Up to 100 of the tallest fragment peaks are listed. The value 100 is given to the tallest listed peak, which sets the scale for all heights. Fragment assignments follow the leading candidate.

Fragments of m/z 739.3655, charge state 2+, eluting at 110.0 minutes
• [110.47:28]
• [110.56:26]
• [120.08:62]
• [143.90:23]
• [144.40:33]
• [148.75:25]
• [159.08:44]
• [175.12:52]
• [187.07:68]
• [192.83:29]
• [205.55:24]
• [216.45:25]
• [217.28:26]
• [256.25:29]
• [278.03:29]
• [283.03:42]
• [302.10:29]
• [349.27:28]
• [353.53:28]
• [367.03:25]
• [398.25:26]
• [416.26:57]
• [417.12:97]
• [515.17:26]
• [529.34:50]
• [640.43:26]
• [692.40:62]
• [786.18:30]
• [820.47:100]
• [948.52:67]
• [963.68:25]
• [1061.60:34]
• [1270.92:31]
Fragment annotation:
ion	m/z
y1 +R	175.12
y3 +LQ	416.26
y4 +L	529.34
y5 +Y	692.40
y6 +Q	820.47
y7 +Q	948.52
y8 +I	1061.60
b2 +DA	187.07
b3 +D	302.10
b4 +D	417.12
a2	159.08
Best candidate: DADDIQQYLLQR
Certainty: confident, 99%
PTMs: none; Elemental formula: C63H100N18O23; Monoisotopic mass: 1476.7209 Da; Precursor mass error: -3.0 ppm; Share of listed intensity explained: 51%; Backbone bonds with an ion: 9 of 11; Protein match: Aminopeptidase (NPEPPS, A0A671TTU8); Residues: 923-934; Protein's organism: Sparus aurata

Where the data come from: Sample from Sparus aurata. Sample conditions: material: liver; trial: net handling; time: 45 days. Digestion: trypsin. Mass spectrometer: Q Exactive.